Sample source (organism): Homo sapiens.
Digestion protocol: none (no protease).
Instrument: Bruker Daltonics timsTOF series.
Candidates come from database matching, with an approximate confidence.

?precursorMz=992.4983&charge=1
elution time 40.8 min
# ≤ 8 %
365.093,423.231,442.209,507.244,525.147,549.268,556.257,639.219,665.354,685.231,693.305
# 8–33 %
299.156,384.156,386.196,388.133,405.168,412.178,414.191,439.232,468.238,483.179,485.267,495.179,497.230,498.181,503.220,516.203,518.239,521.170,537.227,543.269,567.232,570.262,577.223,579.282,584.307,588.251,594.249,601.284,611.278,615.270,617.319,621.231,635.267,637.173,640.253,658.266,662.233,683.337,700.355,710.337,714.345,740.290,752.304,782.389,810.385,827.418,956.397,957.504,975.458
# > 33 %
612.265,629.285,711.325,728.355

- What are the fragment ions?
  516.20 -> b5; 629.29 -> b6 +L; 728.36 -> b7 +V; 827.42 -> b8 +V; 498.18 -> b5-18; 611.28 -> b6-18; 612.27 -> b6-17; 710.34 -> b7-18; 711.33 -> b7-17; 810.39 -> b8-17; 601.28 -> a6; 700.36 -> a7; 975.46 -> parent-17; 386.20 -> int. SGQL

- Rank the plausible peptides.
  NESGQLVVF (99%)

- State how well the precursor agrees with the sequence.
  The calculated value is m/z 992.5047, and the resulting error is -6.5 ppm.